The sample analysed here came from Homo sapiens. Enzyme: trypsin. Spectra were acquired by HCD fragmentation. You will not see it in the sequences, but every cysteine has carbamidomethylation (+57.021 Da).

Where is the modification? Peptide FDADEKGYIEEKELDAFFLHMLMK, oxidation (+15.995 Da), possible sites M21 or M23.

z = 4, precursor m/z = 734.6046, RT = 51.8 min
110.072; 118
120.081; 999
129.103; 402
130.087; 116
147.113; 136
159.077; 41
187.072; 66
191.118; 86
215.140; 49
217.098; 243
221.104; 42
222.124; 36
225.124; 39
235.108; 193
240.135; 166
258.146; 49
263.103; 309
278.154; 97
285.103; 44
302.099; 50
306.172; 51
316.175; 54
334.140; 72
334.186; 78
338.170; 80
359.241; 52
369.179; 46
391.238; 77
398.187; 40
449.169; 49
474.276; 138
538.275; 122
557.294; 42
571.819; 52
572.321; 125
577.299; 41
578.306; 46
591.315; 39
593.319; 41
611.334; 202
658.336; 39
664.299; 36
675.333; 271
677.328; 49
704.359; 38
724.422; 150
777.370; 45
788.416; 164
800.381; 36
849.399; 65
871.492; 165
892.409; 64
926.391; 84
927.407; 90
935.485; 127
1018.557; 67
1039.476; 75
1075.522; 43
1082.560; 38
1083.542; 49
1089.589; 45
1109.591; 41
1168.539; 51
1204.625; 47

Answer: M21 (FDADEKGYIEEKELDAFFLHM[+15.9949]LMK). Compatible with y2 at 278.154 and y3 at 391.238: M21. Not compatible: M23.

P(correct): 98%
Peak identities: F immonium (120.081), y1-H2O (129.103), b2 (263.103), y5 (675.333), y5-CH4SO (611.334), a2 (235.108), int(EK-H2O) (240.135), y7-CH4SO (871.492), y6 (788.416), y6-CH4SO (724.422), y4-CH4SO (474.276), y1 (147.113), y7 (935.485), y4 (538.275), H immonium (110.072), y1-NH3 (130.087), y2 (278.154), b8 (926.391), y5 2+ (338.170), y3 (391.238), b9 (1039.476), b3 (334.140), y8-CH4SO (1018.557), int(DA) (187.072), y5-CH4SO 2+ (306.172), int(DAD) (302.099), b4 (449.169), int(EK) (258.146), y10-CH4SO (1204.625), y9-CH4SO (1089.589), int(HM[+15.9949]) (285.103), y9 2+ (577.299), int(DA-CO) (159.077), int(LHM[+15.9949]) (398.187), y8 (1082.560)